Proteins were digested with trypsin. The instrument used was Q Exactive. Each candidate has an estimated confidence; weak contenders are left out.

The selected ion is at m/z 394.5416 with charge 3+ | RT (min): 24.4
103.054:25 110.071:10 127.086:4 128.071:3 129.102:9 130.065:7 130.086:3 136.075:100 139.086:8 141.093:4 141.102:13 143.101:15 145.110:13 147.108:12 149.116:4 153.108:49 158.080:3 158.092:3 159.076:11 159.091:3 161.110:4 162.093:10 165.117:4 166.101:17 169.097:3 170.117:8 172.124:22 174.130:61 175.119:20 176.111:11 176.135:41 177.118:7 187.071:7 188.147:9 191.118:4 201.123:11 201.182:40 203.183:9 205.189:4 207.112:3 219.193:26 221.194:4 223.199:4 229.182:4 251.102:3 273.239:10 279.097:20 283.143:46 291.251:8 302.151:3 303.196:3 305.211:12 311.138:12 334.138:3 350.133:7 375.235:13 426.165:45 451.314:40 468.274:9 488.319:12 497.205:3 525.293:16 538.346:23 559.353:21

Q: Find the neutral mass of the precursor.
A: It is 1180.603 Da, since (m/z − 1.00728) × 3 gives that value.

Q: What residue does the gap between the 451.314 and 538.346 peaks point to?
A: The spacing of 87.032 matches serine (S), whose residue mass is 87.032.

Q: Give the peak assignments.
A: {"136.075": "imm Y", "283.143": "a(2)", "305.211": "tag ion", "311.138": "b(2)", "334.138": "int(DAF)", "350.133": "int(YDA)", "426.165": "b(3)", "451.314": "y(1)", "497.205": "b(4)", "538.346": "y(2)"}

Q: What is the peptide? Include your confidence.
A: FYDAFSK(+304.21) - near certain

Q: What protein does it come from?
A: Heat shock protein 90 (HSP90, D9J043), residues 113 to 119.

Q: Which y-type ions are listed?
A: y1 and y2.

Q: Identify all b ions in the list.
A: b2, b3 and b4.

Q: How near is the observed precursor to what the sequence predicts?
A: With a calculated m/z of 394.5430, the error comes to -3.5 ppm.